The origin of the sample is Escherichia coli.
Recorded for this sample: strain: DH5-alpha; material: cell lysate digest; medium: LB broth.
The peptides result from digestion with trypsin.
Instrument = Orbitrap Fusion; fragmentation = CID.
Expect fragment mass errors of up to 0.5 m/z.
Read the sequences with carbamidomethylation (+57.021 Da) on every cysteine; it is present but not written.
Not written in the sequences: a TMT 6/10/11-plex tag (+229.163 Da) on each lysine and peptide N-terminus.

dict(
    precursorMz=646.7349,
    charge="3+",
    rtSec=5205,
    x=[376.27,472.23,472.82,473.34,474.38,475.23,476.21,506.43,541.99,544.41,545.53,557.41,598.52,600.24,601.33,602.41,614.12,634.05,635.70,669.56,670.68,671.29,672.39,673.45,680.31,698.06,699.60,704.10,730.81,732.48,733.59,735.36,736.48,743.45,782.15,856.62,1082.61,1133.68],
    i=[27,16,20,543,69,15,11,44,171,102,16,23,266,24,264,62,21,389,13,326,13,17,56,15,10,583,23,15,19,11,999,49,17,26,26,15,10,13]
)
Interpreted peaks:
376.27  y1
473.34  y2
544.41  y3
601.33  y4
672.39  y5
743.45  y6
600.24  b4
699.60  b5
506.43  b8(2+)
1082.61  b9
541.99  b9(2+)
598.52  b10(2+)
634.05  b11(2+)
669.56  b12(2+)
698.06  b13(2+)
733.59  b14(2+)
782.15  b15(2+)
474.38  y2 iso1
545.53  y3 iso1
602.41  y4 iso1
673.45  y5 iso1
Leading candidate: AADIVLQAAIAAGAPK
Estimated confidence: 0.99
Also possible: none close
Mods: only the fixed ones
Elemental formula: C82[13C]8H154N20[15N]2O24
Mass error: +5.8 ppm
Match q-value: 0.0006
Source protein: Bifunctional aldehyde-alcohol dehydrogenase AdhE (adhE, P0A9Q8)
Species: Escherichia coli
Neutral mass: 1937.183 Da
Order not fixed by the main ion series: A1-I4, L6-A8